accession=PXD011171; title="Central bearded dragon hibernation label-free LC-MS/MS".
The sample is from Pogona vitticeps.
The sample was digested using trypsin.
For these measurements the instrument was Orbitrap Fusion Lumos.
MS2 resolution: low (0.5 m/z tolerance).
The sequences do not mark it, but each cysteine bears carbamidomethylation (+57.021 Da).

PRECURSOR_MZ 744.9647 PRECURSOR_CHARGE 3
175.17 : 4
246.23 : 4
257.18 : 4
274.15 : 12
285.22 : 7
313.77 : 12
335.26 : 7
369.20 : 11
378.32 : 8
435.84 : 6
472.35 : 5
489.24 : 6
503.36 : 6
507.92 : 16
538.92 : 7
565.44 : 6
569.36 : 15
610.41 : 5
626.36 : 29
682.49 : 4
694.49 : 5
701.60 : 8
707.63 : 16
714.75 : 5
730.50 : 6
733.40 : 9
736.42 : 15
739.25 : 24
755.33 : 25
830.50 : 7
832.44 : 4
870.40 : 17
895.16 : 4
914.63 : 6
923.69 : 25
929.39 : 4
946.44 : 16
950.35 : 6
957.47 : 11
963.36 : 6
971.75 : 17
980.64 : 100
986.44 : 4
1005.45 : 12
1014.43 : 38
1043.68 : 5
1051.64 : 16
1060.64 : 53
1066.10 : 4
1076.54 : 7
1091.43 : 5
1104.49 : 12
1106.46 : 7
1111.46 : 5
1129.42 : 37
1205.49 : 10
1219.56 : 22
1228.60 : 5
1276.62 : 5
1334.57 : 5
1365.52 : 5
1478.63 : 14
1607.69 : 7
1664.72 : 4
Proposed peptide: LCNGERDCVDGSDEGPHCR (confident)
Modifications: only the fixed ones
Precursor error: -0.9 ppm
Intensity explained: 79%
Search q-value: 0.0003
Protein match: Prolow-density lipoprotein receptor-related protein 1 isoform X1 (LRP1, A0A6J0SDP0)
Location: 172-190
Precursor neutral mass: 2231.872 Da
Explained peaks:
  980.64 y17^2
  1060.64 y18^2
  1014.43 y9
  1129.42 y10
  626.36 y5
  755.33 y6
  923.69 y16^2
  739.25 parent-H2O^3
  1219.56 b10
  870.40 y7
  971.75 y17-H2O^2 or y17-NH3^2
  507.92 y9^2
  1051.64 y18-H2O^2
  707.63 y18^3
  569.36 y4
  1478.63 b13
  1005.45 b8
  274.15 b2
  1104.49 b9
  313.77 y5^2
  957.47 y8
  378.32 y6^2
  335.26 y2
  830.50 y14^2
  1607.69 b14
  285.22 y4^2
  565.44 y10^2
  435.84 y7^2
  730.50 b6
  503.36 b8^2
  1276.62 b11
  1228.60 y11
  1111.46 y10-H2O
  610.41 b10^2
  472.35 y3
  1664.72 b15
  895.16 y15^2
  246.23 a2
  682.49 b12^2
  175.17 y1